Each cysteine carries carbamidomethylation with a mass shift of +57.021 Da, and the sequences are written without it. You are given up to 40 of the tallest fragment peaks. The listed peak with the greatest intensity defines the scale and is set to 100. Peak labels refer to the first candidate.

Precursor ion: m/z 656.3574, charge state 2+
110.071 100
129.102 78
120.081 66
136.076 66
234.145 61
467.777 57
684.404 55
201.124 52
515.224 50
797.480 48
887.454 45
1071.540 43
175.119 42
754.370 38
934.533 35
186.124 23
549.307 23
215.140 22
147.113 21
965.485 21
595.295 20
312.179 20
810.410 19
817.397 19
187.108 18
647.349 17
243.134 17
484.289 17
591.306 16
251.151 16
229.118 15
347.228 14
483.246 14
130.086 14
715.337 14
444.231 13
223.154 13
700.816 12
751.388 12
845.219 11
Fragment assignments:
y1 +K: 147.113
y2 +S: 234.145
y3 +I: 347.228
y4 +H: 484.289
y6 +SI: 684.404
y7 +L: 797.480
y8^2 +H: 467.777
y9^2 +Y: 549.307
b4: 515.224
b6 +LS: 715.337
b8 +IH: 965.485
b8^2: 483.246
y1-H2O: 129.102
y1-NH3: 130.086
b7-H2O: 810.410
a2: 187.108
precursor-H2O^2: 647.349
internal LS: 201.124
internal HL-CO: 223.154
internal HL: 251.151
imm(H): 110.071
imm(Y): 136.076
What it could be:
  N(deam)VYHLSIHISK, 0.99
Molecular formula: C60H94N16O17
Monoisotopic mass: 1310.6983 Da
Error: +1.5 ppm
Explained intensity: 63%
Bonds covered: 9 of 10
From protein: PITH domain-containing protein 1 (PITHD1, Q9GZP4)
Taxon: Homo sapiens
Neutral mass: 1310.700 Da
Stretches of unproven order: N1-V2

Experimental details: Sample origin: Homo sapiens. Dissociation method: HCD.